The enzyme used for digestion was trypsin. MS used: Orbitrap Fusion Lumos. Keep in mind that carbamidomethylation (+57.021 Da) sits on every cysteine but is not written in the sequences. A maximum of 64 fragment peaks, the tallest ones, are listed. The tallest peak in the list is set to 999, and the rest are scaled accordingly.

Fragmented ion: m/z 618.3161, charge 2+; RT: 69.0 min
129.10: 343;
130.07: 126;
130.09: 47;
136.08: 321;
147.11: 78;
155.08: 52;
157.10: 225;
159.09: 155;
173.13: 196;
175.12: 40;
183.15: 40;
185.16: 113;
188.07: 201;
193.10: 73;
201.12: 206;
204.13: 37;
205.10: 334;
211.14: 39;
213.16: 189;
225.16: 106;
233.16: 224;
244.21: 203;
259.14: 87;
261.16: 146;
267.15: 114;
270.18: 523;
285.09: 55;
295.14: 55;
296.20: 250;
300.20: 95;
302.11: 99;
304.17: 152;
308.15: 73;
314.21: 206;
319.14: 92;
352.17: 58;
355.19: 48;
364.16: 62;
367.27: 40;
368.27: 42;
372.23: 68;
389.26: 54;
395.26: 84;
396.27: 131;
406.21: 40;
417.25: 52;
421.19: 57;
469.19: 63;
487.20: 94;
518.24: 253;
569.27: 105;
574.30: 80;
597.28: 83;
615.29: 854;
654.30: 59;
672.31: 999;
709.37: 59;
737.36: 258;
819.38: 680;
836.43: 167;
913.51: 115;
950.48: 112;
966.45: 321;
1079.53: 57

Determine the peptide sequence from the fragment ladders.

Precursor: m/z 618.3161; charge: 2+; neutral mass: 1234.618 Da.

Beginning at water plus a proton (19.018), read the y ions from the C-terminus:
y1 147.11: +128.09 = K
y2 204.13: +57.02 = G
y3 364.16: +160.03 = C(+57.02)
y4 421.19: +57.03 = G
y5 518.24: +97.05 = P
y6 615.29: +97.05 = P
y7 672.31: +57.02 = G
y8 819.38: +147.07 = F
y9 966.45: +147.07 = F
y10 1079.53: +113.08 = L/I
Remainder from the last y ion to MH+: 156.09 = possibly R, or G + V (order not shown)

b ions read from the N-terminal end; the starting point is a proton (1.007):
b 157.10: +156.09 = possibly R, or G + V (order not shown)
b 270.18: +113.08 = L/I
b 417.25: +147.07 = F

That gives {156.09}LFFGPPGCGK; these steps do not settle the rest. L = Leu or Ile.

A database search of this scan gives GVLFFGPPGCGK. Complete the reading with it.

156.09 = GV (calculated 156.090)
The peptide's calculated mass is 1234.617 Da.

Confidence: 99%
Annotated peaks: {"y7": 672.31, "y6": 615.29, "y8": 819.38, "b3": 270.18, "a2": 129.10, "FG internal": 205.10, "y9": 966.45, "y5": 518.24, "b2": 157.10, "LF-CO internal": 233.16, "VL internal": 213.16, "LF internal": 261.16, "FF-CO internal": 267.15, "VL-CO internal": 185.16, "y1": 147.11, "y6(2+)": 308.15, "PPGCG internal": 469.19, "y3": 364.16, "FFG internal": 352.17, "y4": 421.19, "y10": 1079.53, "FF internal": 295.14, "a4": 389.26, "b4": 417.25, "GP internal": 155.08, "y1-NH3": 130.09, "y2": 204.13}